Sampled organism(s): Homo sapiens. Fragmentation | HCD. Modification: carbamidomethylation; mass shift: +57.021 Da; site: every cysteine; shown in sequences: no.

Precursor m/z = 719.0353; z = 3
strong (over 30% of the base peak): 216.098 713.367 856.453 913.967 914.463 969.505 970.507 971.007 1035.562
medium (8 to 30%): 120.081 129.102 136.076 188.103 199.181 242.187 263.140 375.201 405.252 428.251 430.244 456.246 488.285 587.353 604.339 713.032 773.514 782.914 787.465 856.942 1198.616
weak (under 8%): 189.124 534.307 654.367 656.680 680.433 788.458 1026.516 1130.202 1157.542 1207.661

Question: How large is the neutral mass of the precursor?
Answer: Computed: 2154.084 Da. Method: (m/z − 1.00728) × 3.

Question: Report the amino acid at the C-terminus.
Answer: Residue: arginine (R).

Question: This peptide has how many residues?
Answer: It has 18 residues.

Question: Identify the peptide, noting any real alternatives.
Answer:
- NTLDFEEVKEYSIVLEAR [99%]

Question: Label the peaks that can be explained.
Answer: 375.201 = y3+; 188.103 = y3++; 488.285 = y4+; 587.353 = y5+; 787.465 = y7+; 1207.661 = y10+; 604.339 = y10++; 782.914 = y13++; 856.453 = y14++; 913.967 = y15++; 970.507 = y16++; 216.098 = b2+; 713.032 = parent-H2O+++; 713.367 = parent-NH3+++; 120.081 = imm F; 136.076 = imm Y; 914.463 = y15++ isotope; 971.007 = y16++ isotope

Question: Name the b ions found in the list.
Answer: b2.

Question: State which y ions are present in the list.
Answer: y3, y4, y5, y7, y10, y13, y14, y15 and y16.

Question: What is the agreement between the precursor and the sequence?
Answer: The computed m/z is 719.0354; the error is therefore -0.2 ppm.

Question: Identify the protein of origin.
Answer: Protocadherin gamma-B4 (PCDHGB4, Q9UN71), residues 303 to 320.